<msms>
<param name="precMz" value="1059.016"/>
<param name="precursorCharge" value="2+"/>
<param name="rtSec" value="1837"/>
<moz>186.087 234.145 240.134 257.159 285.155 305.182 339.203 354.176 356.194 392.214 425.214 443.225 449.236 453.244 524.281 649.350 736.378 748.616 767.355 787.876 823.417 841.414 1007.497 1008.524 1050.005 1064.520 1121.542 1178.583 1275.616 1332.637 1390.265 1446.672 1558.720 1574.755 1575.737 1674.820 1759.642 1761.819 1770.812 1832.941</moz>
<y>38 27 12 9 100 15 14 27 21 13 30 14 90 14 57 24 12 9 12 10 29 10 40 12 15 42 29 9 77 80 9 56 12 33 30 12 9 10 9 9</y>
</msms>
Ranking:
- NAVASVQNGPGGGPSSSSIGSASK as its M+1 isotope (confidence 90%)
PTMs: none
Calculated mass: 2115.0192 Da
Bond coverage: 18 of 23
Precursor neutral mass: 2116.017 Da (M+1 peak)
Residues whose order the peaks leave open: N1-A2, P10-G11, P14-S15, S18-I19, S23-K24
Identified fragments:
  285.155 b3
  449.236 y5
  1332.637 y16
  1275.616 y15
  524.281 b6-18
  1446.672 y17
  1064.520 y12
  1007.497 y11
  186.087 b2
  425.214 b5-18
  1121.542 y13
  823.417 y9
  234.145 y2
  649.350 y7
  356.194 b4
  1050.005 precursor-17^2+
  305.182 y3
  443.225 b5
  392.214 y4
  736.378 y8
  841.414 b9
  787.876 y18^2+
  257.159 a3

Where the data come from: Sampled organism(s): Homo sapiens. Digestion protease: trypsin. Fragmentation type: HCD.